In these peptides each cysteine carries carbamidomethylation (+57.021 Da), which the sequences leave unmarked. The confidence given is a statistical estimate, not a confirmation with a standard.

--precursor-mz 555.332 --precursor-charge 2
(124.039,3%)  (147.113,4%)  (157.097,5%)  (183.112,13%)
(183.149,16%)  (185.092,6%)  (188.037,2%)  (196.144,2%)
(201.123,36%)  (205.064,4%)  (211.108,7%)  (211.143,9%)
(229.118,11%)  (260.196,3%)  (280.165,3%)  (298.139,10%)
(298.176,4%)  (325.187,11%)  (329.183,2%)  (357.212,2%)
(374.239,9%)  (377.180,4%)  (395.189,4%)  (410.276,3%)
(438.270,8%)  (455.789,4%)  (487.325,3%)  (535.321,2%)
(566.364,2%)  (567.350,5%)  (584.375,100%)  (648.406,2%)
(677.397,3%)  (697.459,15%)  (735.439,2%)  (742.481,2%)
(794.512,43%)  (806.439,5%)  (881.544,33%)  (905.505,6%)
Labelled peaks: 147.113 y1; 260.196 y2; 374.239 y3; 487.325 y4; 584.375 y5; 697.459 y6; 794.512 y7; 881.544 y8; 229.118 b2; 357.212 y3-17; 567.350 y5-17; 211.108 b2-18; 298.139 b3-18; 395.189 b4-18; 201.123 a2; 157.097 internal SP-28; 183.149 internal PL-28; 185.092 internal SP; 211.143 internal PL; 280.165 internal SPL-18; 298.176 internal SPL; 325.187 internal PLN; 438.270 internal LPLN; 535.321 internal PLPLN; 648.406 internal PLPLNL
Candidate: EVSPLPLNLK [very strong, 99%]
Modified residues: none | Chemical formula: C51H88N12O15 | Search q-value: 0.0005

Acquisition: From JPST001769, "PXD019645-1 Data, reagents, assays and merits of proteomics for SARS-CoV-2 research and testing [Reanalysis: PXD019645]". Cleavage enzyme: trypsin. Instrument for these spectra: Orbitrap Fusion Lumos.